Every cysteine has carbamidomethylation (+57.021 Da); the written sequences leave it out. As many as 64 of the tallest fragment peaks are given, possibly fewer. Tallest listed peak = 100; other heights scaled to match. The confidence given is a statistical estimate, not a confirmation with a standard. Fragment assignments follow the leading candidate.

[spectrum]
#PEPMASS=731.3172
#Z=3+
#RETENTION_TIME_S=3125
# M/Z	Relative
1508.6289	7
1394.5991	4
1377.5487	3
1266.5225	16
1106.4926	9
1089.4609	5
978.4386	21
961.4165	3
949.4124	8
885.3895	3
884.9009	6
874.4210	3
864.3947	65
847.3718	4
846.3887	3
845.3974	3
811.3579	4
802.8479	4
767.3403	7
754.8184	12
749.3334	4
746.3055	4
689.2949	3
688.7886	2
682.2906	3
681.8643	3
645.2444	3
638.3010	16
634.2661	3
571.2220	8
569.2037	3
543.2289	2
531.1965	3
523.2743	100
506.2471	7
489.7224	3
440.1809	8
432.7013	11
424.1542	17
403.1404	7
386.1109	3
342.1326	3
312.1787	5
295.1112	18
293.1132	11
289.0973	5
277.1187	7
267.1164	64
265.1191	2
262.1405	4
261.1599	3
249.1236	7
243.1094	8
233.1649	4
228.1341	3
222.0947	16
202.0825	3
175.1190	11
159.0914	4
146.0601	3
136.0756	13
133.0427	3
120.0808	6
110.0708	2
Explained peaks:
110.0708: immonium H
120.0808: immonium F
133.0427: immonium C(cam)
136.0756: immonium Y
175.1190: y1
228.1341: int. IN
233.1649: int. FI-CO
243.1094: int. NQ
249.1236: int. EF-CO
261.1599: int. FI
262.1405: y4 2+
265.1191: int. YE-CO
267.1164: a2
277.1187: int. EF
289.0973: int. QC
293.1132: int. YE
295.1112: b2
312.1787: y2
403.1404: int. NQC
424.1542: b3
432.7013: y7 2+
440.1809: int. YEF
489.7224: y8 2+
506.2471: y4-NH3
523.2743: y4
531.1965: int. NQCQ
543.2289: a4
571.2220: b4
638.3010: y5
688.7886: y11-H2O 2+
689.2949: y11-H2O 2+ iso1
746.3055: y12-NH3 2+
749.3334: y6-H2O
754.8184: y12 2+
767.3403: y6
802.8479: y13-NH3 2+
811.3579: y13 2+
846.3887: y7-H2O
847.3718: y7-NH3
864.3947: y7
884.9009: y14 2+
949.4124: y15 2+
961.4165: y8-NH3
978.4386: y8
1089.4609: y9-NH3
1106.4926: y9
1266.5225: y10
1377.5487: y11-NH3
1508.6289: y12
Possible peptides: {"MYEFINQCQNPEDPNHR": "secure"}
Mods: only the fixed ones; Chemical formula: C92H134N28O31S2; Backbone bonds with an ion: 13 of 16; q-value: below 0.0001; Protein: Rhoptry neck protein RON3 (RON3, S8EX30); Measured neutral mass: 2190.930 Da

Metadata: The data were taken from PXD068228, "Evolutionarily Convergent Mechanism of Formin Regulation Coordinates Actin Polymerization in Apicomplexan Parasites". Sample source (organism): Toxoplasma gondii ME49. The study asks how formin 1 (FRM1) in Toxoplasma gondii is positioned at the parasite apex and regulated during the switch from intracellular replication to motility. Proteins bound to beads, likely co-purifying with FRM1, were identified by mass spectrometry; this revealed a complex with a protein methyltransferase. The sample: strain: ME49; extract: in-gel tryptic digest. Digestion: trypsin. Spectra from Orbitrap Eclipse.